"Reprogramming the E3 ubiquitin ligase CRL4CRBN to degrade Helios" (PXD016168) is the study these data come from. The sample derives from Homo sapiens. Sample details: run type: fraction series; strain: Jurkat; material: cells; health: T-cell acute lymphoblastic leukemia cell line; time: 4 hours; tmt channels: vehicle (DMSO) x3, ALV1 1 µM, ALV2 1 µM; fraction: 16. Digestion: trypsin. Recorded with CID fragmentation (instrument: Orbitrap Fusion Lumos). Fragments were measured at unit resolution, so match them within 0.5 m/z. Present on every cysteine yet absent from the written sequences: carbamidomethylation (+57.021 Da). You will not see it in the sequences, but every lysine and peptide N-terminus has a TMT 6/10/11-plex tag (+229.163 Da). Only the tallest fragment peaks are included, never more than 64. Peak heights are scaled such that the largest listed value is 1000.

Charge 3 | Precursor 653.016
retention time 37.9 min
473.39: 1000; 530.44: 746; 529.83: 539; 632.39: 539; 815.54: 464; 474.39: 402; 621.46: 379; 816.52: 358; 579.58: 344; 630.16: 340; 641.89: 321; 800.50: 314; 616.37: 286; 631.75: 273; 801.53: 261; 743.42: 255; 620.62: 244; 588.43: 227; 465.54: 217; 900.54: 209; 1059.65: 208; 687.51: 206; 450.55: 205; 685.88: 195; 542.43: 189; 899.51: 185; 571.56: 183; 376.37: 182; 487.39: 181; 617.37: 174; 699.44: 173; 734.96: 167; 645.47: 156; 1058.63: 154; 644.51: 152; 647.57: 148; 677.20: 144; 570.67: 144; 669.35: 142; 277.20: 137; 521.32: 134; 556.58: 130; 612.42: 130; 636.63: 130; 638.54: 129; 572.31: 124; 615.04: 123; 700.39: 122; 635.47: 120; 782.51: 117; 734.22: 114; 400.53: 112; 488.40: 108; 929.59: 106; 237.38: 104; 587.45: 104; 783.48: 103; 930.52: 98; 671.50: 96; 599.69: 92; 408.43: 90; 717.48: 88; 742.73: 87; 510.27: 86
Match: SAVEAQNEVTEN(-nh3)PK
Match probability: 0.45
Explained peaks: 376.37 is y1 | 473.39 is y2 | 237.38 is y2^2+ | 699.44 is y4 | 800.50 is y5 | 899.51 is y6 | 450.55 is y6^2+ | 671.50 is y10^2+ | 487.39 is b3 | 616.37 is b4 | 687.51 is b5 | 815.54 is b6 | 929.59 is b7 | 465.54 is b7^2+ | 1058.63 is b8 | 529.83 is b8^2+ | 579.58 is b9^2+ | 630.16 is b10^2+ | 588.43 is a4 | 782.51 is y5-H2O or b13-H2O^2+ | 474.39 is y2 isotope